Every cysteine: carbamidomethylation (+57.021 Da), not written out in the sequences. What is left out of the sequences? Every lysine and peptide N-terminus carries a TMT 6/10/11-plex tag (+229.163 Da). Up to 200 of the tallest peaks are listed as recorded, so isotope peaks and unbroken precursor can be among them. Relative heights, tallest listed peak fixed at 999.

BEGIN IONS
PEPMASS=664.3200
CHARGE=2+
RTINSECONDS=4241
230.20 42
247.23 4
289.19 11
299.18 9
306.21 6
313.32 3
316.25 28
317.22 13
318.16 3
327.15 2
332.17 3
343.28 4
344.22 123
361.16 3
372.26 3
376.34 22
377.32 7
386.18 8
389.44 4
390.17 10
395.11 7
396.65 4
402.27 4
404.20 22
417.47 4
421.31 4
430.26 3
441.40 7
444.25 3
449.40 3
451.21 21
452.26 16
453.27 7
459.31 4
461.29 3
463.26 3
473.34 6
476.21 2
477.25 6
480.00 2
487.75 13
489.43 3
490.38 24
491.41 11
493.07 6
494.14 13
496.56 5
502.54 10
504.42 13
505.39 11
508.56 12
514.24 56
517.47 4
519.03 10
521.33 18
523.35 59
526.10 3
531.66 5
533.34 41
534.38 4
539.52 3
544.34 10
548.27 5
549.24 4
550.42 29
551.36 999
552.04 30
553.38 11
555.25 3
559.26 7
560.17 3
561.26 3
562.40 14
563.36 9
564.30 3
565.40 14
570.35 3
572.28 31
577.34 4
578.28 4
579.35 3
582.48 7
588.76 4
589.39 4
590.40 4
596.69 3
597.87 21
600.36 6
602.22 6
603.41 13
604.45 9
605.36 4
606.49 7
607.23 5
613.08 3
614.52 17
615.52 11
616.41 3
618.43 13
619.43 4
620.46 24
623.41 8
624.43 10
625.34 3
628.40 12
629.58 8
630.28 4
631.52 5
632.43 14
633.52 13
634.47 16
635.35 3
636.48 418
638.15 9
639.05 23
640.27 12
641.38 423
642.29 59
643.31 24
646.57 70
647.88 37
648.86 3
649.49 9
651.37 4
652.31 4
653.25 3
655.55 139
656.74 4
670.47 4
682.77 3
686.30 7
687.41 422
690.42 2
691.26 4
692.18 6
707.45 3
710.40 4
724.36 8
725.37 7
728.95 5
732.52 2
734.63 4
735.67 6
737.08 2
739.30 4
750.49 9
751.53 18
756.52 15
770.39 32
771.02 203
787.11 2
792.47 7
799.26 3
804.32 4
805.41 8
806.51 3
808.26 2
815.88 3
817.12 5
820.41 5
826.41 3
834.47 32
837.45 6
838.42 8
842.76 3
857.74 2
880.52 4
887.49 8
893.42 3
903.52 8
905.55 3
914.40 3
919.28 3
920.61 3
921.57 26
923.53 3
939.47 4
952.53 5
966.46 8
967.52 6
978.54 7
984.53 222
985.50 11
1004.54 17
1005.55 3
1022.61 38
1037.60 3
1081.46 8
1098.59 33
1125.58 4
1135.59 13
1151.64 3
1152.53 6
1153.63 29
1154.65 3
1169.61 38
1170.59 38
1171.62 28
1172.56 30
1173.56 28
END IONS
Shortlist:
* NPMDFSTMR [99%]
Mods: only the fixed ones; Elemental formula: C53[13C]4H91N14[15N]O17S2; Explained intensity: 32%; From protein: Bromodomain adjacent to zinc finger domain protein 2A (BAZ2A, Q9UIF9); Position in protein: 1836-1844; Protein's organism: Homo sapiens; Observed mass: 1326.625 Da
Annotation: 316.25 -> a1, 344.22 -> b1, 572.28 -> b3, 641.38 -> y5, 642.29 -> y5 isotope, 655.55 -> p-18(2+), 687.41 -> b4, 834.47 -> b5, 921.57 -> b6, 984.53 -> y8, 985.50 -> y8 isotope, 1022.61 -> b7, 1153.63 -> b8, 1154.65 -> b8 isotope

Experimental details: The sample was sourced from Homo sapiens. Recorded for this sample: run type: fraction series; strain: Jurkat; material: cells; health: T-cell acute lymphoblastic leukemia cell line; time: 4 hours; tmt channels: vehicle (DMSO) x3, ALV1 1 µM, ALV2 1 µM; fraction: 17. Protein digestion was performed with trypsin. Spectra from Orbitrap Fusion Lumos, fragmentation method CID. Expect fragment mass errors of up to 0.5 m/z.